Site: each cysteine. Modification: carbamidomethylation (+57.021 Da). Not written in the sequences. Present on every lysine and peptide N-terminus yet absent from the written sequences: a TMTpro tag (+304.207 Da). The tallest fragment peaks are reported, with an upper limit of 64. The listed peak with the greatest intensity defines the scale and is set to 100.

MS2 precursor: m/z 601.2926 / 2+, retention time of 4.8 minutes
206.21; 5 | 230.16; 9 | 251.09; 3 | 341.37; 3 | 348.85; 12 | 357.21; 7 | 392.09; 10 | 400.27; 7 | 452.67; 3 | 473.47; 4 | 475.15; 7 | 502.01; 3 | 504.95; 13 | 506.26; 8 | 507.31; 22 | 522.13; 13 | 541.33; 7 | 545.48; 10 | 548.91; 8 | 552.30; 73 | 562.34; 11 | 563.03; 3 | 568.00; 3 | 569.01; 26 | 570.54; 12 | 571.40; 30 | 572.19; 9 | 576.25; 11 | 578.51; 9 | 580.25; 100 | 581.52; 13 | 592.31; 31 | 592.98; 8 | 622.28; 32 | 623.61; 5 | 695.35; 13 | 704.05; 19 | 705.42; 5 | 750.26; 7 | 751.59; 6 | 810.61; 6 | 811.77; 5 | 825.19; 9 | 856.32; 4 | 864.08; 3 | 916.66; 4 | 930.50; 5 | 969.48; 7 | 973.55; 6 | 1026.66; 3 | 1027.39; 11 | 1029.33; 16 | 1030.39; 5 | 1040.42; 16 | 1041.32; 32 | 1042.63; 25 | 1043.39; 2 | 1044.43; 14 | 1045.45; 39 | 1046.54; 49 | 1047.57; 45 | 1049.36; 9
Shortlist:
1. SDDQNYR (99%)
Modifications: only the fixed ones; Chemical formula: C43[13C]7H77N13[15N]2O19; Explained intensity: 25%; Bonds covered: 5 of 6; Organism: Mus musculus; Measured neutral mass: 1200.571 Da
Labelled peaks: 392.09 is b1; 507.31 is b2; 580.25 is y4; 592.31 is precursor-H2O^2; 622.28 is b3; 695.35 is y5; 750.26 is b4; 1027.39 is b6

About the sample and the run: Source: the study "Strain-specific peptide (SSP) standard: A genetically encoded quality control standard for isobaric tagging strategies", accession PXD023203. The sample analysed here came from Mus musculus. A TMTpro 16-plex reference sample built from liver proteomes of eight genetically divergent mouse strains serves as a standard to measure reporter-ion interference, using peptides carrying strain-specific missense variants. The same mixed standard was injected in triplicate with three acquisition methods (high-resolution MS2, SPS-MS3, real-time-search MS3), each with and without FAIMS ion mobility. Sample details: material: liver; mixed channels: liver from 8 mouse strains (129S1/SvImJ, A/J, C57BL/6J, CAST/EiJ, NOD/ShiLtJ, NZO/HlLtJ, PWK/PhJ, WSB/EiJ). The digestion used trypsin. Spectra were recorded on Orbitrap Eclipse using CID fragmentation. Fragment tolerance: 0.5 m/z.